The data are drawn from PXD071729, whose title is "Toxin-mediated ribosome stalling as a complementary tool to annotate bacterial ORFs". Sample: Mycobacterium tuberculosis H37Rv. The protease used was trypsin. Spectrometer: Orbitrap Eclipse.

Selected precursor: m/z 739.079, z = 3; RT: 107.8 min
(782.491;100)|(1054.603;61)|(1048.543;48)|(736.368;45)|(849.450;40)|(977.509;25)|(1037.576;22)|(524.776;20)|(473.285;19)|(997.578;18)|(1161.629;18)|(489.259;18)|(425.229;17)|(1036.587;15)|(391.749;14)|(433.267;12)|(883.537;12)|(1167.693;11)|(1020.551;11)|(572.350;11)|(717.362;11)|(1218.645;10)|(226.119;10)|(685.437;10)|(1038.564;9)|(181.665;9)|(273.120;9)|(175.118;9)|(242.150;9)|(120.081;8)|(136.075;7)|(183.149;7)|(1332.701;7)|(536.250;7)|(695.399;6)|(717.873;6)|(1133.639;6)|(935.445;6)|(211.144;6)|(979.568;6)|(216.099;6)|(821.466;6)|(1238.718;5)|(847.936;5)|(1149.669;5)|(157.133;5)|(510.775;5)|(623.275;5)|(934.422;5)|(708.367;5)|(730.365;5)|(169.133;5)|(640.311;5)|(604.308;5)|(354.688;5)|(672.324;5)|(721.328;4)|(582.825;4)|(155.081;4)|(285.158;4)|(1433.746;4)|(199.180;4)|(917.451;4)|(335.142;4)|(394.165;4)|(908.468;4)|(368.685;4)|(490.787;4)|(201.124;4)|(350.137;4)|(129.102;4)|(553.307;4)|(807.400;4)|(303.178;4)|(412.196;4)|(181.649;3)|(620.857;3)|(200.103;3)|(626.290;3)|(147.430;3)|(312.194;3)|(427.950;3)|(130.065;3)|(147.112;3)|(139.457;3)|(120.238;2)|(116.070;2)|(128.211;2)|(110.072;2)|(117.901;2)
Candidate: TRYDSLLQALGNTPLVGLQR
Assignment confidence: 99%
Modifications: none | Formula: C97H163N29O30 | Intensity explained: 77% | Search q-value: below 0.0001 | Species: Mycobacterium tuberculosis | Measured neutral mass: 2214.215 Da
Peak assignments: {"immonium Y": 136.08, "y1": 175.12, "int(PL-CO)": 183.15, "int(QA)": 200.10, "int(SL)": 201.12, "int(PL)": 211.14, "int(NT)": 216.10, "int(LQ)": 242.15, "int(GNT)": 273.12, "int(LGN)": 285.16, "y2": 303.18, "int(TPL)": 312.19, "b6++": 368.69, "y7++": 391.75, "b7++": 425.23, "y8-H2O++": 433.27, "y4": 473.29, "b8++": 489.26, "y9-NH3++": 490.79, "b9++": 524.78, "b4": 536.25, "y5": 572.35, "b5": 623.28, "y6": 685.44, "b13-H2O++": 708.37, "b6": 736.37, "y7": 782.49, "b7": 849.45, "y8": 883.54, "b8": 977.51, "y9-H2O": 979.57, "y9": 997.58, "a9": 1020.55, "y10-H2O": 1036.59, "y10-NH3": 1037.58, "b9": 1048.54, "y10": 1054.60, "a10": 1133.64, "y11-H2O": 1149.67, "b10": 1161.63, "y11": 1167.69, "b11": 1218.65, "y12": 1238.72, "b12": 1332.70, "b13": 1433.75}